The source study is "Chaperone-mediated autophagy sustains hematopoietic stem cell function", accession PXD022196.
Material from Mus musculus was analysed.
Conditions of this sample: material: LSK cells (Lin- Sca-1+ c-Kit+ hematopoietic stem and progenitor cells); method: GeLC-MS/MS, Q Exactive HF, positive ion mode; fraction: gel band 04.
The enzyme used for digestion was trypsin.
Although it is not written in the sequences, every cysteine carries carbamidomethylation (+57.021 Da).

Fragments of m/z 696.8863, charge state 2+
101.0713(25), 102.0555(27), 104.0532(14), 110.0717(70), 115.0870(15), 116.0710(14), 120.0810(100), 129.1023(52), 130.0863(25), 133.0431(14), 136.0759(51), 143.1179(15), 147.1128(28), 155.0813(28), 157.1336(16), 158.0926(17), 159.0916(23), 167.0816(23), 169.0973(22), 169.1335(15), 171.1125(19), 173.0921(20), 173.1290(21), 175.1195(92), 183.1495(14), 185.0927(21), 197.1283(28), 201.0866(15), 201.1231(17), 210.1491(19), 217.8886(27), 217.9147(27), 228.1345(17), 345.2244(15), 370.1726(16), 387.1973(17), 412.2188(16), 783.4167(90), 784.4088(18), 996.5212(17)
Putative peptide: VPSLNVPWLPDR (0.90)
Modified residues: none | Elemental formula: C65H101N17O17 | Calculated monoisotopic mass: 1391.7561 Da | Intensity explained: 30% | Backbone bonds with an ion: 5 of 11 | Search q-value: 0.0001 | Organism: Mus musculus | Observed mass: 1391.758 Da
Labelled peaks: y1-NH3 (158.09) | imm(W) (159.09) | a2 (169.13) | y1 (175.12) | b2 (197.13) | y3-NH3 (370.17) | y3 (387.20) | int PSLN (412.22) | y6 (783.42) | y8 (996.52)